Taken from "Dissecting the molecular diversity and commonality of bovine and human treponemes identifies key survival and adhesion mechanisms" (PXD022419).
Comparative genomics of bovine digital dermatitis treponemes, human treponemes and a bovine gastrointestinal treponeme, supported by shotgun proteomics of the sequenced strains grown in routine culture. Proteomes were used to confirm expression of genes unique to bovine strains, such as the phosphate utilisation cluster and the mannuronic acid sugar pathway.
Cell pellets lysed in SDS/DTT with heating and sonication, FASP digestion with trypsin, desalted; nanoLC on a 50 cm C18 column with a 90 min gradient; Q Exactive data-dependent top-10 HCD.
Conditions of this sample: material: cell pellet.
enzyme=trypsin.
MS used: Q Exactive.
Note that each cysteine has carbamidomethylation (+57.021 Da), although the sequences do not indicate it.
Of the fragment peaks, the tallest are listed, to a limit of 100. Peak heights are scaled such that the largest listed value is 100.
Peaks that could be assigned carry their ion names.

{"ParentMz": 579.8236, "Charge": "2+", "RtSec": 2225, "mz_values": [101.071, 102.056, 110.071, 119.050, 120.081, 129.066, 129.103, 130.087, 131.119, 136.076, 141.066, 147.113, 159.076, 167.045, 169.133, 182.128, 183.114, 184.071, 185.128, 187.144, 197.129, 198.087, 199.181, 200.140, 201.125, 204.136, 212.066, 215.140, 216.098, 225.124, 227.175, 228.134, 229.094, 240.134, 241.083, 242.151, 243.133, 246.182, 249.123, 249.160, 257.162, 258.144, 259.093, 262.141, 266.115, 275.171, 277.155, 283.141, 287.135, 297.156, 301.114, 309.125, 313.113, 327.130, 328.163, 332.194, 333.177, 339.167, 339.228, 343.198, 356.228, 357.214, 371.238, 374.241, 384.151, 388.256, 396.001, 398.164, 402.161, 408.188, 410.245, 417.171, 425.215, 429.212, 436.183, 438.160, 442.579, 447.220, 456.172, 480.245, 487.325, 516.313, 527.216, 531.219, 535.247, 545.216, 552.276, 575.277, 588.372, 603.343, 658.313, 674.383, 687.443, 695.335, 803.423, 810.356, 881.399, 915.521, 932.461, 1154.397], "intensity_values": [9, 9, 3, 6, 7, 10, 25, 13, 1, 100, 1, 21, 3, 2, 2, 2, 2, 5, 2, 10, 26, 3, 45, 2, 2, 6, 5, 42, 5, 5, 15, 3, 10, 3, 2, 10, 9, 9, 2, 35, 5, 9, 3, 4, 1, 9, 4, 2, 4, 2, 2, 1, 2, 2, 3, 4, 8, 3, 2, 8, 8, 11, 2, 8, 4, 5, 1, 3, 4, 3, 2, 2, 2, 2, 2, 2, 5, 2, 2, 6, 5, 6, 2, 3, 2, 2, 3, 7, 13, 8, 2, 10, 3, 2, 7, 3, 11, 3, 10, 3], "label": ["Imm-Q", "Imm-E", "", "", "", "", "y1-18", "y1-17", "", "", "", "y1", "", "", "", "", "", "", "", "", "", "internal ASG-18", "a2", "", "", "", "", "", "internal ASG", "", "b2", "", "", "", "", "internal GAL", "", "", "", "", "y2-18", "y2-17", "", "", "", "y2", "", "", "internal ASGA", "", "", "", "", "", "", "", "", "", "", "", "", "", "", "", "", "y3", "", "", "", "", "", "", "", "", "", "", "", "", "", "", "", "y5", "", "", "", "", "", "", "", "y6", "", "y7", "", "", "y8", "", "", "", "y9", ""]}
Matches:
- LLEEASGALQK	99%
Formula: C50H87N13O18
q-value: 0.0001
Source protein: Diguanylate cyclase (GGDEF) domain protein (FUT82_10850, A0A0B7GT23)
Neutral mass: 1157.633 Da
Order not fixed by the main ion series: G7-A8
Likely co-fragmented peptide: YLADNTFADK [z=2] - y2 262.141, b2 277.155, y3 333.177, y4 480.245, y6 695.335, y8 881.399